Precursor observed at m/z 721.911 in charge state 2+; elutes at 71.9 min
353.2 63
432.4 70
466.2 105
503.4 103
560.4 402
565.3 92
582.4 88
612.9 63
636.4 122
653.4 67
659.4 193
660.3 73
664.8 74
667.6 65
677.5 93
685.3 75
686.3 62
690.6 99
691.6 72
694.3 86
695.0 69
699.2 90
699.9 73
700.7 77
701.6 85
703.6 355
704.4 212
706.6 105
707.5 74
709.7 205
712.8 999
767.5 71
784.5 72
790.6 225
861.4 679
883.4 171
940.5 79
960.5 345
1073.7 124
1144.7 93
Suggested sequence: QGLALVAMVGAGVTR
Conf.: 99%
Modifications: none | Theoretical neutral mass: 1441.8075 Da | Bond coverage: 9 of 14
Peak labels:
m/z 353.2: b4-NH3
m/z 432.4: y4
m/z 466.2: b5-NH3
m/z 503.4: y5
m/z 560.4: y6
m/z 565.3: b6-NH3
m/z 582.4: b6
m/z 636.4: b7-NH3
m/z 653.4: b7
m/z 659.4: y7
m/z 660.3: y7 iso1
m/z 712.8: parent-H2O^2+
m/z 767.5: b8-NH3
m/z 784.5: b8
m/z 790.6: y8
m/z 861.4: y9
m/z 883.4: b9
m/z 940.5: b10
m/z 960.5: y10
m/z 1073.7: y11
m/z 1144.7: y12

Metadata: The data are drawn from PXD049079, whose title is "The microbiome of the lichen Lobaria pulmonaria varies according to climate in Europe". Cleaned lichen thalli (300 mg) were shock-frozen and proteins extracted. Proteins were separated by SDS-PAGE, and 15 bands were excised and trypsin-digested. Peptides were analysed by LC-MS/MS on an LTQ Orbitrap Elite in technical triplicate. The digest was prepared with trypsin. Acquired on LTQ Orbitrap Elite with CID. Low-resolution MS/MS; allow 0.5 m/z on fragment masses.